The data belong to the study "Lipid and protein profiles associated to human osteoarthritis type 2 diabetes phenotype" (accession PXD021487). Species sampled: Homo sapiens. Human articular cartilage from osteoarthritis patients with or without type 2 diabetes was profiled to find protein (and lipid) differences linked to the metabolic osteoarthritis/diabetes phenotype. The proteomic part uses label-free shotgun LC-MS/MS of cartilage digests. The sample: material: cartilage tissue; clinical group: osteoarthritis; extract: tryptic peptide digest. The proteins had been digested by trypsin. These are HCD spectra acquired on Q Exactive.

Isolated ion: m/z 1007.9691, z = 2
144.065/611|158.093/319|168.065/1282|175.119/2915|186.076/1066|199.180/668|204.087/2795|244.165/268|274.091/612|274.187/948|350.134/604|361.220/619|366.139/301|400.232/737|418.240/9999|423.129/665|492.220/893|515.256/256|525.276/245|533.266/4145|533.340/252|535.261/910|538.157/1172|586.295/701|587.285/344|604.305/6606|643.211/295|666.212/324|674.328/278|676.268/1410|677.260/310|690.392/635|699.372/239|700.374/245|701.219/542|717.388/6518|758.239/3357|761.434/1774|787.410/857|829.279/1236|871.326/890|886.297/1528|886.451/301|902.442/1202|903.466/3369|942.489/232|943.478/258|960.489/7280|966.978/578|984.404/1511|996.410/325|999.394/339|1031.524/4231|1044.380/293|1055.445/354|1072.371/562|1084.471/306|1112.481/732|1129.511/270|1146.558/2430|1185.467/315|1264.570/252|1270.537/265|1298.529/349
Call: ILGYDRC[+47.9847]DAGWLADGSVR
P(correct): 0.80
Neutral mass: 2013.924 Da
Ions assigned:
175.12 y1+
274.19 y2+
361.22 y3+
418.24 y4+
533.27 y5+
604.31 y6+
717.39 y7+
903.47 y8+
960.49 y9+
1031.52 y10+
1146.56 y11+
984.40 b8+
1055.45 b9+
158.09 y1-NH3+
400.23 y4-H2O+
515.26 y5-H2O+
586.30 y6-H2O+
699.37 y7-H2O+
700.37 b6-H2O+
199.18 a2+
423.13 int(DRC[+47.9847])
492.22 int(GYDR)
538.16 int(DRC[+47.9847]D)